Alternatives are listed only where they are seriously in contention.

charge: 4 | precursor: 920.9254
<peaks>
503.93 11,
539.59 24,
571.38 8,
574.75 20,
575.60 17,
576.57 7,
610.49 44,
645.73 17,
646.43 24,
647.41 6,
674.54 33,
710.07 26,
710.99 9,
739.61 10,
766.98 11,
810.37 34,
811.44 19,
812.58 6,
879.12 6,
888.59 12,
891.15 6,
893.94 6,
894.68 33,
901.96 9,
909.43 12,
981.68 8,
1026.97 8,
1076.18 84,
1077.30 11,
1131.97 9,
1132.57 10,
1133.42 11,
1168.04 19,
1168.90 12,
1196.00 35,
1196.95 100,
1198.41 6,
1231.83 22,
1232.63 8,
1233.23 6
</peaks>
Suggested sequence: (+229.16)-QNVPAAPVAAAAGALPAAGDS(+79.97)DHEDEGQVDGDEAR, probable
Modified residues: a TMT 6/10/11-plex tag on the N-terminus and phosphorylation on S21; Calculated mass: 3679.6590 Da; Precursor error: +3.7 ppm; Matched intensity: 42%; Backbone bonds with an ion: 8 of 34; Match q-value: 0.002; Taxon: Drosophila melanogaster; Observed mass: 3679.672 Da
Peak labels: [(503.93, "b8^2+"), (571.38, "b3"), (610.49, "b11^2+"), (674.54, "b13^2+"), (810.37, "b6"), (811.44, "b6 iso1"), (981.68, "y30^3+"), (1131.97, "y21^2+"), (1196.00, "y23^2+"), (1196.95, "b24-98^2+"), (1231.83, "y24^2+")]

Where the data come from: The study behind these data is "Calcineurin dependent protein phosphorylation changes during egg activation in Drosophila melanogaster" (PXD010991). The sample is from Drosophila melanogaster. Conditions of this sample: material: mature oocytes and activated unfertilized eggs (mixed in TMT set); extract: global proteome (high-pH reversed-phase fractions combined); mixed conditions: control and calcineurin-perturbed germline, oocyte and activated egg. The sample was digested using trypsin. The instrument used was Orbitrap Fusion. Expect fragment mass errors of up to 0.5 m/z.